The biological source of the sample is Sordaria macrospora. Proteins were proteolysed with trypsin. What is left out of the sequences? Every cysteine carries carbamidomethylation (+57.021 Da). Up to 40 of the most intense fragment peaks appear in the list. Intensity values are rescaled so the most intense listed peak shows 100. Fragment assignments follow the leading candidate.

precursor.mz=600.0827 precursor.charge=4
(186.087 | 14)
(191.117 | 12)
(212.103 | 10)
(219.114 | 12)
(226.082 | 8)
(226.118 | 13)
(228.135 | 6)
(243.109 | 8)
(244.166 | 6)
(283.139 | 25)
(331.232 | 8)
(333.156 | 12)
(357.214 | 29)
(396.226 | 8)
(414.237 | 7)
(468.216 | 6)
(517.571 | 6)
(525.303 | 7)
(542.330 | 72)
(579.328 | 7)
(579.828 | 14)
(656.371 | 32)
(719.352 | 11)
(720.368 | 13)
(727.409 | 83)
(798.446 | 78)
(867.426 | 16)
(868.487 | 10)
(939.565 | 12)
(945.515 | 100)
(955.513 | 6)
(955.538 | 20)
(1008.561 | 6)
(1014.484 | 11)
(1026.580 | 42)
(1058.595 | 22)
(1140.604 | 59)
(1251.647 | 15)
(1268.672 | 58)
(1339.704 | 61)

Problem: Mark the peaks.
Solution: 186.087 AN internal; 191.117 FA-CO internal; 212.103 NP internal; 219.114 FA internal; 228.135 NL internal; 243.109 NQ internal; 283.139 ANP internal; 331.232 y3; 396.226 PNAL internal; 525.303 y5-NH3; 542.330 y5; 656.371 y6; 727.409 y7; 798.446 y8; 945.515 y9; 955.538 b8; 1008.561 b9-H2O; 1026.580 b9; 1058.595 y10; 1140.604 b10; 1251.647 b11-NH3; 1268.672 b11; 1339.704 b12

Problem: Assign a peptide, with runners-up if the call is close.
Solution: KLVHNLYSANQALFAANPNALK
Probability correct: 99%

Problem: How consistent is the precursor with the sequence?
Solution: Taking 600.0814 as the calculated m/z, the error equals +2.2 ppm.

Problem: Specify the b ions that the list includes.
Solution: b8, b9, b10, b11 and b12.

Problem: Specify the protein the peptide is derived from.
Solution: Importin N-terminal domain-containing protein (SMACR_03371, A0A8S8ZXC8), residues 1068 to 1089 (not unique: other genes encoding it, 1).